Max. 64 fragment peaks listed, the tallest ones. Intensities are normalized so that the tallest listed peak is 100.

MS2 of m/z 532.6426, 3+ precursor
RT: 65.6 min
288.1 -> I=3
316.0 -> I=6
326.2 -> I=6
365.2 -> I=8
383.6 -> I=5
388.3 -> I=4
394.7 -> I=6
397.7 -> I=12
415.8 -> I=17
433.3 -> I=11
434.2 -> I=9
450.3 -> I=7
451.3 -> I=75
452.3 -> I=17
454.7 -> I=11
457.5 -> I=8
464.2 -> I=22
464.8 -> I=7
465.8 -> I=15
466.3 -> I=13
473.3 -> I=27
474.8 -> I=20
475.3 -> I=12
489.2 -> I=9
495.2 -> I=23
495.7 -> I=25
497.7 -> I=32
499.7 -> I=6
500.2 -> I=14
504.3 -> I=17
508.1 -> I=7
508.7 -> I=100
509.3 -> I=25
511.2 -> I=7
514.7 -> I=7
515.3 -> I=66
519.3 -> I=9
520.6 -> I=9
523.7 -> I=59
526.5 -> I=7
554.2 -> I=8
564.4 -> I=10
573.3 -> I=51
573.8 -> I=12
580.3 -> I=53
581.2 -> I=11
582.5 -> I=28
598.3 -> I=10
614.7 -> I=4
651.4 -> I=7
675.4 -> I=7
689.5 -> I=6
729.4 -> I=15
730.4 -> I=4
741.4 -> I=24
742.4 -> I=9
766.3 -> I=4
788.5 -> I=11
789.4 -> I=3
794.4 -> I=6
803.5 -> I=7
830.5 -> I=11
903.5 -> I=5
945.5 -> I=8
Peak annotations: 451.3 (y1), 580.3 (y2), 651.4 (y3), 326.2 (y3++), 766.3 (y4), 383.6 (y4++), 519.3 (b2), 729.4 (b4), 365.2 (b4++), 830.5 (b5), 415.8 (b5++), 945.5 (b6), 473.3 (b6++), 508.7 (b7++), 573.3 (b8++), 433.3 (y1-H2O), 598.3 (b3-H2O), 464.2 (b6-H2O++), 564.4 (b8-H2O++), 452.3 (y1 M+1), 581.2 (y2 M+1), 730.4 (b4 M+1)
Candidate peptides:
* (+304.21)-VDPLTDAEK(+304.21), probability 0.99
Chemical formula: C58[13C]14H120N12[15N]4O23
Share of listed intensity explained: 45%
Bonds covered: 6 of 8
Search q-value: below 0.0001
Protein match: Putative carboxypeptidase (KY5_7109, A0A291QKS6)
Position in protein: 284-292
Precursor neutral mass: 1594.906 Da

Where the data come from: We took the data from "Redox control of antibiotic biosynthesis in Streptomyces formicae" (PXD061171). The sample was prepared from Streptomyces formicae. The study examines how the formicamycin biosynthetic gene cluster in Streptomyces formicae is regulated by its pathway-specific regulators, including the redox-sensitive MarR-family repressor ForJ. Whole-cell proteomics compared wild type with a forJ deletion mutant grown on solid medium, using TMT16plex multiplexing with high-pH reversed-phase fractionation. Sample conditions: material: whole-cell biomass; medium: SFM agar; time: 5 days growth. The protease used was trypsin. Run on Orbitrap Eclipse, fragmented with CID. Fragment masses are of low resolution, good to about 0.5 m/z.